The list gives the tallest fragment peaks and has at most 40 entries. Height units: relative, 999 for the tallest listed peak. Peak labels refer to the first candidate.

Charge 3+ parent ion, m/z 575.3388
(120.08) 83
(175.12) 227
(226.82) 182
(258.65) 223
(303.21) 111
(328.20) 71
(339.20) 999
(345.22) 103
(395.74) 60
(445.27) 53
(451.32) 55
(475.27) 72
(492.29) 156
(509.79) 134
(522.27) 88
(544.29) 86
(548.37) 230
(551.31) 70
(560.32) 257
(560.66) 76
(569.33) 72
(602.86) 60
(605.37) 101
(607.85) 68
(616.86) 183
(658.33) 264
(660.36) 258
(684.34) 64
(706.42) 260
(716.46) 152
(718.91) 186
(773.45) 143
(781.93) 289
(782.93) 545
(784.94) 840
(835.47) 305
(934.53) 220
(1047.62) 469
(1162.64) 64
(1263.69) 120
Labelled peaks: [(175.12, "y1"), (345.22, "y3"), (492.29, "y4"), (605.37, "y5"), (706.42, "y6"), (835.47, "y7"), (934.53, "y8"), (1047.62, "y9"), (1162.64, "y10"), (1263.69, "y11"), (339.20, "b3^2+"), (395.74, "b4^2+"), (445.27, "b5^2+"), (509.79, "b6^2+"), (560.32, "b7^2+"), (616.86, "b8^2+"), (718.91, "b10^2+"), (328.20, "y3-NH3"), (475.27, "y4-NH3"), (660.36, "b3-NH3"), (773.45, "b4-NH3"), (551.31, "b7-H2O^2+"), (607.85, "b8-H2O^2+"), (569.33, "precursor-H2O^3+"), (120.08, "immonium F")]
Best hit: [+304.2071]-RTDIVETLFGIR
Est. probability: 99%
Theoretical neutral mass: 1722.9953 Da; Mass error: -0.4 ppm; Backbone bonds with an ion: 11 of 11; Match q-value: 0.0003; Precursor neutral mass: 1722.995 Da; Stretches of unproven order: none

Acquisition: The protease used was trypsin. Acquired on Orbitrap Fusion Lumos.